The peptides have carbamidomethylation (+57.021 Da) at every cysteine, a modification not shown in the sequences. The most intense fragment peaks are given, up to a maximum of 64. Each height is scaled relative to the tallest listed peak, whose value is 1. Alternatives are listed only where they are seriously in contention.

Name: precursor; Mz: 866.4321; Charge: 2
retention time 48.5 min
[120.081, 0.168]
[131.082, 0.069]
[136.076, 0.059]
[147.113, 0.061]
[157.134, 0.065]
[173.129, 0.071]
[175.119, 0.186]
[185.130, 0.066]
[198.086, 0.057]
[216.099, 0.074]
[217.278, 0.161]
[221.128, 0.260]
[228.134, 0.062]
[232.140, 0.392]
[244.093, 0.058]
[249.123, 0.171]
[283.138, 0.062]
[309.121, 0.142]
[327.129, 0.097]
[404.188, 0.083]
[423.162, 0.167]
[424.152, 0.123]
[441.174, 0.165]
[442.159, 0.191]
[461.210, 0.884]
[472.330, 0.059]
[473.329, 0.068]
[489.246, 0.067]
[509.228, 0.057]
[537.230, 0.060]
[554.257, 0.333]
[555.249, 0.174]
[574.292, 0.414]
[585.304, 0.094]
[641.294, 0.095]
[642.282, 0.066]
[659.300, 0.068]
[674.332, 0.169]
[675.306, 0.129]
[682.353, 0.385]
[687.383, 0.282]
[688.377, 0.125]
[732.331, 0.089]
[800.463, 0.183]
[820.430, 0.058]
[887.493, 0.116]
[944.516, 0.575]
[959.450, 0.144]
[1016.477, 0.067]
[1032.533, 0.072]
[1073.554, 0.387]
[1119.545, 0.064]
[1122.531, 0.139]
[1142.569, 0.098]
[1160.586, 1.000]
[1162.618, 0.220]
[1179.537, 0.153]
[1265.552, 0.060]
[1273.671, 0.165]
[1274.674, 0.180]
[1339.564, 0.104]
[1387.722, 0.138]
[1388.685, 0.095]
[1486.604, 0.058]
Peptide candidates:
1. EGGTNLSEGSLLIGGDGR | 99%
Elemental formula: C70H118N22O29
Calculated monoisotopic mass: 1730.8435 Da
Mass error: +3.5 ppm
Matched intensity: 60%
Cleavages seen: 14 of 17
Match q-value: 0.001
From protein: Alpha-D-phosphohexomutase alpha/beta/alpha domain-containing protein (CAUS1442_LOCUS5150, A0A7R9WS55)
Assigned peaks: 175.119 y1; 216.099 a3; 228.134 internal NL; 232.140 y2; 244.093 b3; 327.129 b4-H2O; 404.188 y4; 441.174 b5-H2O; 442.159 b5-NH3; 461.210 y5; 554.257 b6-H2O; 555.249 b6-NH3; 574.292 y6; 641.294 b7-H2O; 642.282 b7-NH3; 659.300 b7; 687.383 y7; 800.463 y8; 887.493 y9; 944.516 y10; 1073.554 y11; 1142.569 y12-H2O; 1160.586 y12; 1273.671 y13; 1274.674 y13 isotope; 1387.722 y14

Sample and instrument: Sample organism: Craspedostauros australis. Sample details: material: frustule (cell wall) extract. Protein digestion was performed with trypsin. Data acquired on Q Exactive HF.